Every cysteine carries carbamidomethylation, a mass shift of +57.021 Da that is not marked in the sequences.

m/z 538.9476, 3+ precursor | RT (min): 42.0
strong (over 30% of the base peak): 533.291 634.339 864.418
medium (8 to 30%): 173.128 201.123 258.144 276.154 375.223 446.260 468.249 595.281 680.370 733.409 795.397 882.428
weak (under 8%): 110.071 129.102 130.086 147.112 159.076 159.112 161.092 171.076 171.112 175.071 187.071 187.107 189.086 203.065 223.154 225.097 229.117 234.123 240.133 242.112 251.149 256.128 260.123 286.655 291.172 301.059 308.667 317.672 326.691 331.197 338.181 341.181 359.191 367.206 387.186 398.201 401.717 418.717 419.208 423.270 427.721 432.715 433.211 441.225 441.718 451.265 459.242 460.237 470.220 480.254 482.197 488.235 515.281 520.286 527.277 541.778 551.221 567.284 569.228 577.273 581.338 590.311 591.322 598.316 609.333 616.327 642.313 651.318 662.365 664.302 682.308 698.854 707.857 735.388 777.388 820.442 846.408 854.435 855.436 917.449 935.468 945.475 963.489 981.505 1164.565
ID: SILHSAADSVTSAVQ[Deamidated]K
P(correct): 0.99
PTMs: deamidation on Q15
Elemental formula: C68H115N19O26
Matched intensity: 85%
Backbone bonds with an ion: 13 of 15
Source protein: Syntaxin-binding protein 6 (STXBP6, Q8NFX7)
Taxon: Homo sapiens
Observed mass: 1613.821 Da
Peak assignments: immonium H (110.071), y(1)-H2O (129.102), y(1)-NH3 (130.086), y(1) (147.112), int(SA) (159.076), int(SV-CO) (159.112), int(TS-CO) (161.092), int(TS-H2O) (171.076), int(AV) (171.112), a(2) (173.128), int(DS-CO) (175.071), int(AD) (187.071), int(SV) (187.107), int(TS) (189.086), b(2) (201.123), int(DS) (203.065), int(LH-CO) (223.154), int(HS) (225.097), int(VQ[Deamidated]) (229.117), int(TSA-H2O) (242.112), int(LH) (251.149), y(5)-H2O²⁺ (258.144), int(TSA) (260.123), y(2) (276.154), y(6)-H2O²⁺ (308.667), y(6)²⁺ (317.672), int(LHS) (338.181), int(VTSA) (359.191), y(7)²⁺ (367.206), y(3) (375.223), int(SAVQ[Deamidated]) (387.186), b(8)²⁺ (398.201), y(8)-H2O²⁺ (401.717), a(4) (423.270), b(9)-H2O²⁺ (432.715), b(9)²⁺ (441.718), y(4) (446.260), b(4) (451.265), y(5)-H2O (515.281), b(5)-H2O (520.286), y(5) (533.291), b(11)²⁺ (541.778), a(6) (581.338), b(6)-H2O (591.322), b(6) (609.333), y(6)-H2O (616.327), y(6) (634.339), y(13)-H2O²⁺ (642.313), y(13)²⁺ (651.318), b(7)-H2O (662.365), b(7) (680.370), y(14)-H2O²⁺ (698.854), y(14)²⁺ (707.857), y(7) (733.409), b(8)-H2O (777.388), b(8) (795.397), y(8) (820.442), a(9) (854.435), a(9) isotope (855.436), b(9)-H2O (864.418), b(9) (882.428), y(9)-H2O (917.449), y(9) (935.468), b(10)-H2O (963.489), b(10) (981.505), y(12) (1164.565)

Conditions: The sample analysed here came from Homo sapiens. How were the ions fragmented? By HCD.